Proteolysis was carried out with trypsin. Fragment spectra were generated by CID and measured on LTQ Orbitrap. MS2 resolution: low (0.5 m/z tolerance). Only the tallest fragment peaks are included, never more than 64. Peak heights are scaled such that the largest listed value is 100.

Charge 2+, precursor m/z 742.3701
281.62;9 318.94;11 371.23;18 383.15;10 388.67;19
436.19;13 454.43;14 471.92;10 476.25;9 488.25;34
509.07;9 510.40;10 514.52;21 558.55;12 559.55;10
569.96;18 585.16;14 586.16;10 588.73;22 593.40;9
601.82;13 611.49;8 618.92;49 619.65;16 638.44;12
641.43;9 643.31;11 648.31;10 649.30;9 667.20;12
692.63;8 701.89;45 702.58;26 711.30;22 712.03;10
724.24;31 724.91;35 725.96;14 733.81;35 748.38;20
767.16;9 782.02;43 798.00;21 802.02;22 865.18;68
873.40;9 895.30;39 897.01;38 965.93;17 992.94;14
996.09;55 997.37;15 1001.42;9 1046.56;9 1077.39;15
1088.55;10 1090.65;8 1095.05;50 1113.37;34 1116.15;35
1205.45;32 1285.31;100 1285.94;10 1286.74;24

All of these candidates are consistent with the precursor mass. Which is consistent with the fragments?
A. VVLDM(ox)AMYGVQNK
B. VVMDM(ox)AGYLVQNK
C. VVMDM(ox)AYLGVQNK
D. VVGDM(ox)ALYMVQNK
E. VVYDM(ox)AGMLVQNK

D.

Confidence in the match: firm, 99%
Fragment assignments: 1285.31 [y11], 865.18 [b8], 996.09 [b9], 1095.05 [b10], 618.92 [y5], 701.89 [b7], 782.02 [y6], 895.30 [y7], 1113.37 [y9], 488.25 [y4], 1077.39 [b10-H2O], 643.31 [y11^2], 692.63 [y12^2]